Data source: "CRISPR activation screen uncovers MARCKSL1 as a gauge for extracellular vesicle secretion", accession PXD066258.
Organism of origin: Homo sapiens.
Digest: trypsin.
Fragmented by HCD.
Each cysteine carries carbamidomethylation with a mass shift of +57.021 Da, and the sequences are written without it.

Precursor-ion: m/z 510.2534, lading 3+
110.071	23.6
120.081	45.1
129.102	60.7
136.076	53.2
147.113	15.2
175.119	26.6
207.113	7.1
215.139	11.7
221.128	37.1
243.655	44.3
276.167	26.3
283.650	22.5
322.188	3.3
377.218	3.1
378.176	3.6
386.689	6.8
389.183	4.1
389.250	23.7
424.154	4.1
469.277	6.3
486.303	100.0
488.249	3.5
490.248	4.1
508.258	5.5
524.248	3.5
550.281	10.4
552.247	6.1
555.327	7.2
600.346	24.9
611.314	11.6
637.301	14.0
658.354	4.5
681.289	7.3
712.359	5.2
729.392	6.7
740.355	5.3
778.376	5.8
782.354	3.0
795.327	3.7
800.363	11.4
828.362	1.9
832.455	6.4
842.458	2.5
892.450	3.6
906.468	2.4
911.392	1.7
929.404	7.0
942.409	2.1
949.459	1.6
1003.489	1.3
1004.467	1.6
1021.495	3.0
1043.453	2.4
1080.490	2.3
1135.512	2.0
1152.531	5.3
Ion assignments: F immonium (120.081), Y immonium (136.076), y1 (175.119), internal IT (215.139), a2 (221.128), y4++ (243.655), y2 (276.167), b3 (377.218), internal KME (389.183), y3 (389.250), internal MEY (424.154), y4-NH3 (469.277), y4 (486.303), b4-H2O (490.248), b4 (508.258), internal KMEY (552.247), y5 (600.346), b5 (637.301), y6-NH3 (712.359), y6 (729.392), b6-H2O (782.354), b6 (800.363), y7 (892.450), b7-H2O (911.392), b7 (929.404), y8-H2O (1003.489), y8-NH3 (1004.467), y8 (1021.495), b8 (1043.453), y9-NH3 (1135.512), y9 (1152.531)
Match: TFKMEYENPITR (99%)
Modifications: none; Elemental formula: C68H105N17O21S; Theoretical neutral mass: 1527.7392 Da; Mass error: -0.5 ppm; Matched intensity: 69%; Backbone bonds with an ion: 9 of 11; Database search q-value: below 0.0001; Protein: DNA excision repair protein ERCC-6-like (ERCC6L, Q2NKX8); Residues: 285-296; Organism: Homo sapiens; Precursor neutral mass: 1527.738 Da